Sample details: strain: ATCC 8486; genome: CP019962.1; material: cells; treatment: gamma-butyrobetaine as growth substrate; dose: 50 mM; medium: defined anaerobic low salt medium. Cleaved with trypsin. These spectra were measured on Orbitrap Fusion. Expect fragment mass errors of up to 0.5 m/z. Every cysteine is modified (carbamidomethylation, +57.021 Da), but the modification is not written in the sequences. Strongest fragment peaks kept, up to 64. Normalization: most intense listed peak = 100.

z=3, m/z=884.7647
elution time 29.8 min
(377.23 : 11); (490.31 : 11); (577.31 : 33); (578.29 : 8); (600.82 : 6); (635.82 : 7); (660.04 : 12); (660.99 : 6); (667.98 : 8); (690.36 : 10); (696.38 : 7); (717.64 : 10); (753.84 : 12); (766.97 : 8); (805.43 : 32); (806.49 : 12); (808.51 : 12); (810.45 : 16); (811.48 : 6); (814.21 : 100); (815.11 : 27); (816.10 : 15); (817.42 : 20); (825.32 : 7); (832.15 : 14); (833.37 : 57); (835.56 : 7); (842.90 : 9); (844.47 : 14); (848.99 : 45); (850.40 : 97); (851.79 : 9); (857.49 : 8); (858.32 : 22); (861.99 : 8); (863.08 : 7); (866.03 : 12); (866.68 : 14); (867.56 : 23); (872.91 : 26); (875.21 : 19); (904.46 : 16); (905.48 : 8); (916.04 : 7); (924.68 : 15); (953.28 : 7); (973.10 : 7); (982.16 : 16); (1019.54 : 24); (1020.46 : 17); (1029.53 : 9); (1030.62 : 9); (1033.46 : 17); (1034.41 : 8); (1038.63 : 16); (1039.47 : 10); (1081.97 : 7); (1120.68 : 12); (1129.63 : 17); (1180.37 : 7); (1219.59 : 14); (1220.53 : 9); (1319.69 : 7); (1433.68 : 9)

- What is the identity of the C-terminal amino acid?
  Arginine (R)

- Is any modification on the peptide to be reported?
  No reportable modification.

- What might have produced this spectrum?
  YEVQRDELSVDGNQDVDISITTR, secure

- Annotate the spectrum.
  577.31 y5, 805.43 y7, 1019.54 y9, 817.42 b14^2, 875.21 b15^2, 1033.46 b8, 1020.46 y9 iso1, 1129.63 b20-18^2 or y10-18, 982.16 b17^2, 904.46 y8, 1038.63 b18^2, 810.45 y15^2, 924.68 b16^2, 1219.59 b10, 806.49 y7 iso1, 808.51 b14-18^2, 866.03 b15-18^2, 660.04 y12^2, 753.84 b13^2, 490.31 y4, 377.23 y3, 690.36 y6, 717.64 y13^2, 1029.53 b18-18^2, 1433.68 y13, 1220.53 b10 iso1, 578.29 y5 iso1, 1034.41 b8 iso1, 667.98 b11^2, 766.97 y14^2, 905.48 y8 iso1, 973.10 b17-18^2, 1081.97 b19^2, 696.38 b12^2

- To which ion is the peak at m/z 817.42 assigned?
  mz=817.42; ion=b14^2; description=the first 14 residues (YEVQRDELSVDGNQ), charge 2+

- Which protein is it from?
  Ferredoxin (B2M23_11935, A0AAC9QUW4), residues 363 to 385 (not unique: other genes encoding it, 2).

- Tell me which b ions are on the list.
  b8, b10, b11, b12, b13, b14, b15, b16, b17, b18 and b19.

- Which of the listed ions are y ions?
  y3, y4, y5, y6, y7, y8, y9, y12, y13, y14 and y15.